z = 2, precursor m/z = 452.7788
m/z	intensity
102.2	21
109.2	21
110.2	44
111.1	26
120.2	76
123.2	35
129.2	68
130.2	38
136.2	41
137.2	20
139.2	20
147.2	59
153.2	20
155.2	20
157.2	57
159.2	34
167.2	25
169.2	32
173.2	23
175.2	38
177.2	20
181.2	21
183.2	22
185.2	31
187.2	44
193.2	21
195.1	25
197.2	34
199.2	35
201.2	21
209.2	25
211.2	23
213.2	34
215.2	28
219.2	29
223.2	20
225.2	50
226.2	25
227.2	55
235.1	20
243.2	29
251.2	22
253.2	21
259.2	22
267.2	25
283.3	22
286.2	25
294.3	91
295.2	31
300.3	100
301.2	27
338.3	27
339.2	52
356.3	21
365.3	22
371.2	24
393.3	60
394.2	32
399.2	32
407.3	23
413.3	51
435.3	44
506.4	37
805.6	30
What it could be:
* VGEILVFK (0.99)
Modified residues: none
Molecular formula: C44H73N9O11
Mass error: +0.1 ppm
Bond coverage: 7 of 7
Protein's organism: Apis mellifera
Measured neutral mass: 903.543 Da
Peak labels: 120.2 -> imm(F); 129.2 -> a2; 139.2 -> b2-H2O; 147.2 -> y1; 157.2 -> b2; 286.2 -> b3; 294.3 -> y2; 393.3 -> y3; 399.2 -> b4; 506.4 -> y4; 805.6 -> y7

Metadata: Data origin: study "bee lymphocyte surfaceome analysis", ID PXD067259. The sample was prepared from Apis mellifera. Recorded for this sample: material: hemocytes; extract: cell-surface tryptic shaving peptides. Enzyme: trypsin. Mass spectrometer Orbitrap Exploris 240, fragmentation HCD. Expect fragment mass errors of up to 0.5 m/z.